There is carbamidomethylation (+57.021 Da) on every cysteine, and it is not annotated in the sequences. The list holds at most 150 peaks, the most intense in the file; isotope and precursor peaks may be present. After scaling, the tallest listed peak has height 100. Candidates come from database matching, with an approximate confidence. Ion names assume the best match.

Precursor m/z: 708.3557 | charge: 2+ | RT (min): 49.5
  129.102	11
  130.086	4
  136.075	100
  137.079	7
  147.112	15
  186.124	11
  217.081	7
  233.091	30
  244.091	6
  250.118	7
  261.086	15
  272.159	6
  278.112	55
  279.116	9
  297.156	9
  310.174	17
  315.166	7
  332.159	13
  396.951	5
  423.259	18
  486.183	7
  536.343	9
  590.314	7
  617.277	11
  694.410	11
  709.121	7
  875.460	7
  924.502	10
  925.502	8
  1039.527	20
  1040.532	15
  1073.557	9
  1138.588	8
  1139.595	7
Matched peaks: 147.112 y1, 310.174 y2, 423.259 y3, 536.343 y4, 694.410 y6, 924.502 y8, 1039.527 y9, 1138.588 y10, 278.112 b2, 129.102 y1-H2O, 130.086 y1-NH3, 261.086 b2-NH3, 250.118 a2, 217.081 DT internal, 272.159 SAL internal, 136.075 imm(Y), 137.079 imm(Y)+i, 279.116 b2+i, 925.502 y8+i, 1040.532 y9+i, 1139.595 y10+i
Proposed peptides:
1. YNVDTESALLYK - almost certain
PTMs: none
Precursor mass error: -0.8 ppm
Explained intensity: 73%
Cleavages seen: 8 of 11
Protein match: Integrin subunit alpha 4 (ITGA4, F1MEF6)
Residues: 34-45
Organism: Bos taurus
Residues whose order the peaks leave open: Y1-N2, T5-E6, S7-A8

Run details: The biological material was derived from Bos taurus. Conditions of this sample: strain: TBL20 (BL20 infected with Theileria annulata Hissar); material: extracellular vesicles from culture supernatant; treatment: Theileria annulata infection; time: 12 hours conditioning; medium: RPMI with 20% EV-depleted fetal calf serum; extract: ultracentrifugation EV pellet, tryptic digest. Proteins were cut into peptides with trypsin. Which instrument? Q Exactive.